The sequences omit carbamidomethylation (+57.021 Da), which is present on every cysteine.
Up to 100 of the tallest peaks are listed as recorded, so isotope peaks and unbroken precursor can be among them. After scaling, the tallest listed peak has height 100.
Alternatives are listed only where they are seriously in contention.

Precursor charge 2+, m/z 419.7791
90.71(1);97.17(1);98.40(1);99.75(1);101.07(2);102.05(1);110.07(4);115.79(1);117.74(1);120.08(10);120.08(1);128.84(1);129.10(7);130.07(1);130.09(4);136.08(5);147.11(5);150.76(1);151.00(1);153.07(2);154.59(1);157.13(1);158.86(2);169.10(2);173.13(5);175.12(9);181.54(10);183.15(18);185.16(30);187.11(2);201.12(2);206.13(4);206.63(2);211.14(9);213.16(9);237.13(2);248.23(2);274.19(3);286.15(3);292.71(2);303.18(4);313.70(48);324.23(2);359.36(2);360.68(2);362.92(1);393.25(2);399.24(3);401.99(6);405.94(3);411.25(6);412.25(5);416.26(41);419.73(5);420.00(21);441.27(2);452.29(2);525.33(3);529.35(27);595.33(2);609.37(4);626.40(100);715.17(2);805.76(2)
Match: VLPIIQR
Certainty: confident
Next best: none
Mods: none | Calculated monoisotopic mass: 837.5436 Da | Error: +0.0 ppm | Matched intensity: 68% | Organism: Homo sapiens | Measured neutral mass: 837.544 Da | Order not shown by the fragments: V1-L2
Explained peaks:
175.12  y1
303.18  y2
416.26  y3
529.35  y4
626.40  y5
313.70  y5++
213.16  b2
286.15  y2-NH3
399.24  y3-NH3
609.37  y5-NH3
185.16  a2
183.15  int LP-CO
211.14  int LP
324.23  int LPI
452.29  int PIIQ
101.07  immonium Q

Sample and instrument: organism=Homo sapiens. Experimental condition: strain: JVM2; material: nuclear protein extract; genotype: BioID2 only (control); treatment: doxycycline 0.1 ug/mL and biotin 50 uM; time: 24 h; extract: streptavidin pull-down of biotinylated proteins. Digestion protease: trypsin. Acquired on Orbitrap Fusion Lumos with HCD.